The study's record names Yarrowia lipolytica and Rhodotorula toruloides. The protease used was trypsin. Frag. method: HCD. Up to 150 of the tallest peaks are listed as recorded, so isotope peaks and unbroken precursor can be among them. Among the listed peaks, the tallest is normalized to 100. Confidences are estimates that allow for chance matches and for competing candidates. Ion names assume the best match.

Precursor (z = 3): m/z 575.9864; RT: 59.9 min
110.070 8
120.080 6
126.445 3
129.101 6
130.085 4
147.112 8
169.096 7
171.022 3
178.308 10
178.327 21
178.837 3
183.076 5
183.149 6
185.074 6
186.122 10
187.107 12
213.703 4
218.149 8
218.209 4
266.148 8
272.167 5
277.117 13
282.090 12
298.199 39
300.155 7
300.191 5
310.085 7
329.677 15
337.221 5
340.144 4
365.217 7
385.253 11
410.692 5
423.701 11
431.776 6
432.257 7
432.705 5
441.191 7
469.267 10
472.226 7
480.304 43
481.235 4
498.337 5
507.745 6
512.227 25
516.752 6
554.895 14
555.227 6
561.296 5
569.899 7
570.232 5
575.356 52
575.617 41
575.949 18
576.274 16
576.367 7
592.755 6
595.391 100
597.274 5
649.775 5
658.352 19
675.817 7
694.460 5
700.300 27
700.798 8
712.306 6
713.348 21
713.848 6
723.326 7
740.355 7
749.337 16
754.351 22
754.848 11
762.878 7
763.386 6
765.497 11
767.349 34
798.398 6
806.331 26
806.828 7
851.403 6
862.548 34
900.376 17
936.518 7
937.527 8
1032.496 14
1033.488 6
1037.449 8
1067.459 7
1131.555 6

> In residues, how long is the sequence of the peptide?
17 amino acid residues.

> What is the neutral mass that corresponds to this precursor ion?
1724.937 Da, where the mass equals 3 times (m/z − 1.00728).

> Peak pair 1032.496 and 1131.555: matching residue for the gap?
Gap of 99.059 observed, consistent with residue mass 99.068 for valine (V).

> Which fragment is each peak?
272.167 -> y2+ +PR; 385.253 -> y3+ +L; 498.337 -> y4+ +I; 595.391 -> y5+ +P; 298.199 -> y5++; 694.460 -> y6+ +V; 765.497 -> y7+ +A; 862.548 -> y8+ +P; 431.776 -> y8++; 480.304 -> y9++ +P; 441.191 -> b4+; 512.227 -> b5+ +A; 767.349 -> b8+ +PGT; 432.705 -> b9++ +P; 481.235 -> b10++ +P; 1032.496 -> b11+ +A; 516.752 -> b11++; 1131.555 -> b12+ +V; 749.337 -> b8-H2O+; 423.701 -> b9-H2O++; 472.226 -> b10-H2O++; 507.745 -> b11-H2O++; 169.096 -> internal-AP; 266.148 -> internal-PPA; 340.144 -> internal-AMH; 365.217 -> internal-PPAV; 575.356 -> internal-PPAVPI; 110.070 -> imm(H)

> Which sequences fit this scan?
#1 TAMHAPGTPPAVPILPR, 99%

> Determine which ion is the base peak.
Ion: y5+. m/z: 595.391. Corresponds to the last 5 residues (PILPR), charge 1+.

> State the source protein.
CnHHK4 protein (AAT19DRAFT_11443, A0A2S9ZWT2, Rhodotorula toruloides), residues 464 to 480 (other genes whose proteins hold it: 1).

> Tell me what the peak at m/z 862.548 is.
Peak m/z 862.548 -> y8+: the last 8 residues (PAVPILPR), charge 1+.